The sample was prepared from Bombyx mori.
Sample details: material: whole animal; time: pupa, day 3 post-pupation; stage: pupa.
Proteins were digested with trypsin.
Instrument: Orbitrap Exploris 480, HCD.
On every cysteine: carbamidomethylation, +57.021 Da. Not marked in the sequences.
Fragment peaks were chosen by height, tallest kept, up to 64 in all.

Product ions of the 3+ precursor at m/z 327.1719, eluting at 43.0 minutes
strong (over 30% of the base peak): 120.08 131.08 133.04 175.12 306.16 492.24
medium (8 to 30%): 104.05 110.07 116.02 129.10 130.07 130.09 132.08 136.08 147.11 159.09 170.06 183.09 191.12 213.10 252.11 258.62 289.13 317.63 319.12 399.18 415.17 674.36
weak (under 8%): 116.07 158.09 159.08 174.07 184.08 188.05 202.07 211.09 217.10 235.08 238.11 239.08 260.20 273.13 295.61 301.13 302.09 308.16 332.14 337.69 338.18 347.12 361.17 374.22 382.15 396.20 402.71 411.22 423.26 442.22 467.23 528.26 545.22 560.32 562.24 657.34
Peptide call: SAFNHYLK 0.95
Modified residues: none
Elemental formula: C46H66N12O12
Mass error: +1.6 ppm
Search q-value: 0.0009
Protein: Heat shock protein 25.4 (100141506, B0ZT34)
Protein positions: 113-120
Species: Bombyx mori
Measured neutral mass: 978.494 Da
Residues the ladder does not order: S1-A2
Peaks accounted for:
Imm-H: 110.07
Imm-F: 120.08
y1-H2O: 129.10
y1-NH3: 130.09
a2: 131.08
Imm-Y: 136.08
y1: 147.11
b2: 159.08
y2: 260.20
y5²⁺: 337.69
int. FNH: 399.18
y6-NH3²⁺: 402.71
y6²⁺: 411.22
int. NHY: 415.17
y3: 423.26
int. NHYL: 528.26
y4: 560.32
int. FNHY: 562.24
y5-NH3: 657.34
y5: 674.36